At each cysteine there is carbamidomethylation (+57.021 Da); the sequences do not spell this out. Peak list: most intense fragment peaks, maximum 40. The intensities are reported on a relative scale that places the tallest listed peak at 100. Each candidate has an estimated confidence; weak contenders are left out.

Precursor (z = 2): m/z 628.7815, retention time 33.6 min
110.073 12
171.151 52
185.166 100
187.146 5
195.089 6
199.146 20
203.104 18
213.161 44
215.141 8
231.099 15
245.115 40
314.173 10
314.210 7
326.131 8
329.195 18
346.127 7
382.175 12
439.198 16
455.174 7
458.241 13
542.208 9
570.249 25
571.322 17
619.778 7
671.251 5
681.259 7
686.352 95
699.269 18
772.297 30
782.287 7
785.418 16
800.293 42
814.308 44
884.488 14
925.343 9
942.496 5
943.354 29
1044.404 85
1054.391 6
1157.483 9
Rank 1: VLTEDEMGHPE
Probability: 0.99
Mods: none; Formula: C52H81N13O21S; Mass error: +7.5 ppm; Explained intensity: 54%; Bond coverage: 7 of 10; Protein: Farnesyl pyrophosphate synthase (FDPS, P14324); Organism: Homo sapiens; Neutral mass: 1255.548 Da; Stretches of unproven order: D5-M7, P10-E11
What each peak is:
* 110.07 = H immonium
* 185.17 = a2
* 187.15 = int. LT-CO
* 195.09 = int. GH
* 203.10 = int. TE-CO
* 213.16 = b2
* 215.14 = int. LT
* 231.10 = int. TE
* 245.12 = y2
* 314.21 = b3
* 326.13 = int. MGH
* 346.13 = int. TED
* 382.18 = y3
* 439.20 = y4
* 455.17 = int. EMGH
* 619.78 = prec-H2O++
* 814.31 = y7
* 925.34 = y8-H2O
* 943.35 = y8
* 1044.40 = y9
* 1157.48 = y10

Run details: Source species: Homo sapiens. The data were collected using HCD fragmentation.